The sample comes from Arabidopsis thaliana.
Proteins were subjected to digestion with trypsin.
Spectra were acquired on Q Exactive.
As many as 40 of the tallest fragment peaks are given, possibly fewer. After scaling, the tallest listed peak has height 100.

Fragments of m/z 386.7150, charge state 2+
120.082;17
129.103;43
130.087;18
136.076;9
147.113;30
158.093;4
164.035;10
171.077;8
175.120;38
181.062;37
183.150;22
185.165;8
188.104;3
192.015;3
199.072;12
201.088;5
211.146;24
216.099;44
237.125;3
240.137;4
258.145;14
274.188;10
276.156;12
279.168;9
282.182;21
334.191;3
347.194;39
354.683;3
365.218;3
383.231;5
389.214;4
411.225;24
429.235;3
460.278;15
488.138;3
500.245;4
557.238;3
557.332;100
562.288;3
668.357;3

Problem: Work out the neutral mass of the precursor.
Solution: First m/z − 1.00728, then × 2: 771.415 Da.

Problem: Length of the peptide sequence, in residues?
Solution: 7 residues in total.

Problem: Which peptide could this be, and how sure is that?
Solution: SQPLAEK [99%]

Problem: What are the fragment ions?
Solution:
y1-H2O: 129.103
y1-NH3: 130.087
y1: 147.113
internal PL-CO: 183.150
a2: 188.104
b2-NH3: 199.072
internal AE: 201.088
internal PL: 211.146
b2: 216.099
y2-H2O: 258.145
y2: 276.156
y5²⁺: 279.168
internal PLA: 282.182
y6-H2O²⁺: 334.191
y3: 347.194
internal PLAE: 411.225
y4: 460.278
y5: 557.332
y6-NH3: 668.357